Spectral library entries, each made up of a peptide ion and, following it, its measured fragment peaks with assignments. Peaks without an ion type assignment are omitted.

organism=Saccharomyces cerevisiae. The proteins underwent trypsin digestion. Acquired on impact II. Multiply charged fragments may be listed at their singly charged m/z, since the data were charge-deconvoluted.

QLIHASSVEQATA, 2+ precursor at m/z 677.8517
1265.656 16 = b(12); 1248.627 10 = b(12)-17; 1164.598 42 = b(11); 1147.568 8 = b(11)-17; 1146.586 19 = b(11)-18; 1093.564 95 = b(10); 1075.549 48 = b(10)-18; 1065.569 19 = a(10); 965.506 100 = b(9); 948.473 16 = b(9)-17;
836.465 33 = b(8); 818.445 34 = b(8)-18; 808.471 11 = a(8); 737.394 26 = b(7); 719.379 21 = b(7)-18; 668.847 24 = parent-18(2+); 563.329 18 = b(5); 546.303 8 = b(5)-17; 474.250 20 = b(9)-18(2+); 410.222 8 = b(8)-17(2+);
372.188 8 = y(4)-18; 258.109 12 = int EQ; 240.099 16 = int EQ-18
ID confidence: 0.99

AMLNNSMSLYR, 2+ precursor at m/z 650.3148
1097.532 47 = y(9); 1080.500 44 = y(9)-17; 984.462 46 = y(8); 966.430 38 = y(8)-18; 870.405 95 = y(7); 756.370 29 = y(6); 669.335 100 = y(5); 641.796 42 = parent-17(2+); 538.291 33 = y(4)
ID confidence: 0.99

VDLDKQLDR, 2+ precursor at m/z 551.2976
1101.586 100 = parent; 1002.516 32 = y(8); 887.495 16 = y(7); 774.395 6 = y(6); 642.356 5 = y(5)-17; 531.286 12 = y(4); 328.184 10 = b(3)
ID confidence: 0.99